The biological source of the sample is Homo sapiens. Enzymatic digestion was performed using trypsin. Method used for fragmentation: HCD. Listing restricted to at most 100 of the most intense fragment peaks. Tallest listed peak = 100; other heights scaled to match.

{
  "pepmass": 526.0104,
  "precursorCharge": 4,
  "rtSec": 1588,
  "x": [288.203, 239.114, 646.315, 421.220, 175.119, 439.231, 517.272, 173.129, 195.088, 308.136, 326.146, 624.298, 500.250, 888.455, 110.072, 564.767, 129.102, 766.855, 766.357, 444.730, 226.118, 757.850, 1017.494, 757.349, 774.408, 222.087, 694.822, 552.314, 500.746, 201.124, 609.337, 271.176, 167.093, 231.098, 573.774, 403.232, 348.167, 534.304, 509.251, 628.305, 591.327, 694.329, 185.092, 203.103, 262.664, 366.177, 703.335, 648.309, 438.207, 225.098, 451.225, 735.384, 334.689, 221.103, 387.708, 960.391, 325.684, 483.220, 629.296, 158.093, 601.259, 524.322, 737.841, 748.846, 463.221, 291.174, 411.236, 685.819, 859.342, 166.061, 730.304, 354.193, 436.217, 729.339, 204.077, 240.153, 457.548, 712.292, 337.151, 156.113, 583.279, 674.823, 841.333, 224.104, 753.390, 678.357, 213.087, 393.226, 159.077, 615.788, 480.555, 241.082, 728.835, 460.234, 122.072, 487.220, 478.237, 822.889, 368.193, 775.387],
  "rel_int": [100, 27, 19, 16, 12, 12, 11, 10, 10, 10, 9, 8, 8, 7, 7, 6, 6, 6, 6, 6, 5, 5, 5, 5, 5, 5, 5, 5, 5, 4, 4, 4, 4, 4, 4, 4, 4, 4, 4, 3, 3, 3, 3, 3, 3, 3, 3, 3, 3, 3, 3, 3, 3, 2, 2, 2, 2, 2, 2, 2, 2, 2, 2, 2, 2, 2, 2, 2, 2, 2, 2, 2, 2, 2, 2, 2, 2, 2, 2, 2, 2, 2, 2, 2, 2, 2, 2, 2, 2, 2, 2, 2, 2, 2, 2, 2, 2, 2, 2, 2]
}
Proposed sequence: THSLLGSGTTEENKENDLR
Conf.: 99%
Molecular formula: C85H141N27O35
Monoisotopic mass: 2100.0083 Da
Precursor error: +2.0 ppm
Cleavages seen: 18 of 18
Protein match: WD repeat domain phosphoinositide-interacting protein 1 (WIPI1, Q5MNZ9)
Position in protein: 356-374
Taxon: Homo sapiens
Neutral mass: 2100.012 Da
Residues whose order the peaks leave open: none
Ions assigned: 110.072 imm H; 158.093 y1-NH3; 159.077 GT internal; 173.129 SL-CO internal; 175.119 y1; 185.092 TT-H2O internal; 201.124 SL internal; 203.103 TT internal; 213.087 TE-H2O internal; 221.103 b2-H2O; 225.098 HS internal; 231.098 TE internal; 239.114 b2; 271.176 y2-NH3; 288.203 y2; 308.136 b3-H2O; 326.146 b3; 368.193 b8-H2O^2; 387.708 y6^2; 403.232 y3; 411.236 a4; 421.220 b4-H2O; 436.217 y7-NH3^2; 439.231 b4; 444.730 y7^2; 500.250 y4-NH3; 500.746 y18^4; 509.251 y8^2; 517.272 y4; 524.322 a5; 534.304 b5-H2O; 552.314 b5; 564.767 y9-H2O^2; 573.774 y9^2; 591.327 b6-H2O; 609.337 b6; 615.788 y10-NH3^2; 624.298 y10^2; 628.305 y5-H2O; 646.315 y5; 674.823 y11^2; 678.357 b7-H2O; 694.329 y12-H2O^2; 694.822 y12-NH3^2; 703.335 y12^2; 735.384 b8-H2O; 737.841 y13-H2O^2; 753.390 b8; 766.357 y14-H2O^2; 766.855 y14-H2O^2 13C; 774.408 y6; 822.889 y15-H2O^2; 888.455 y7; 1017.494 y8